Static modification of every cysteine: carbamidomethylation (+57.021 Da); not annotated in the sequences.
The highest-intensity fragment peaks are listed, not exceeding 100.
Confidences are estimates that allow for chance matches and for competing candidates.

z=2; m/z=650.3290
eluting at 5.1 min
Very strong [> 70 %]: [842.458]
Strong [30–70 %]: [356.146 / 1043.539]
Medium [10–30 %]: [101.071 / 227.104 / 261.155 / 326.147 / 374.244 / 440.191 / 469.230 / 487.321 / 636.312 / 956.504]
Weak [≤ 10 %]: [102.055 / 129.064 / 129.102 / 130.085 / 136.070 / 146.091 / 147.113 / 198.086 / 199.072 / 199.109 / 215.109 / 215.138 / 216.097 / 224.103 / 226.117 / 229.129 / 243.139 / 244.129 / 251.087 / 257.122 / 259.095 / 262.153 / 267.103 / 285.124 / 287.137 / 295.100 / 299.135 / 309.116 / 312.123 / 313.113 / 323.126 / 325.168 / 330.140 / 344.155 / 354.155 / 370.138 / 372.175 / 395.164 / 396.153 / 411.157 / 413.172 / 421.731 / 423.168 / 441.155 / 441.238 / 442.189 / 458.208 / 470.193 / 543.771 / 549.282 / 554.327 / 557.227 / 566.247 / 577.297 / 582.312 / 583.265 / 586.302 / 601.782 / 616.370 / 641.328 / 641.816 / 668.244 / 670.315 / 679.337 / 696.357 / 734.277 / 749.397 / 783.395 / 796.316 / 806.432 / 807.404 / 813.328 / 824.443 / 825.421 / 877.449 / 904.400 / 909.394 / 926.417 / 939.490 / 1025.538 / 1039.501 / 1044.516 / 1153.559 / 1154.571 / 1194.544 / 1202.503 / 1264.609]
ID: GAQSNPEELLNK
ID confidence: confident
Molecular formula: C54H90N16O21; Calculated monoisotopic mass: 1298.6466 Da; Intensity explained: 71%; Bond coverage: 9 of 11; Stretches of unproven order: G1-A2, P6-E7
Matched peaks:
ion	m/z
y7	842.458
y9	1043.539
int(PEE)	356.146
y8	956.504
y2	261.155
a2	101.071
int(PEEL)	469.230
b5-H2O	440.191
int(PE)	227.104
y3	374.244
y4	487.321
b4-H2O	326.147
b5	458.208
y10++	586.302
int(QS-H2O)	198.086
y5	616.370
y10-NH3	1154.571
y1-H2O	129.102
prec-NH3++	641.816
b2	129.064
b3	257.122
b4	344.155
prec-H2O++	641.328
int(PEELL)	582.312
y2-NH3	244.129
y10-H2O++	577.297
int(QSN)	330.140
b10	1039.501
int(EEL)	372.175
int(PEELLN)	696.357
y7-H2O	824.443
b11	1153.559
b8-NH3	796.316
b9-NH3	909.394
y7++	421.731
y1	147.113
y8-NH3	939.490
a3	229.129
b9	926.417
b8	813.328
y1-NH3	130.085
int(QS)	216.097
int(SNP)	299.135
E immonium	102.055
y7-NH3	825.421
y9-H2O	1025.538

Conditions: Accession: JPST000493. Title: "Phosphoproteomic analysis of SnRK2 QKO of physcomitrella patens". Sample conditions: organism: Physcomitrella patens. The digest was prepared with trypsin. The spectra were recorded on TripleTOF 5600.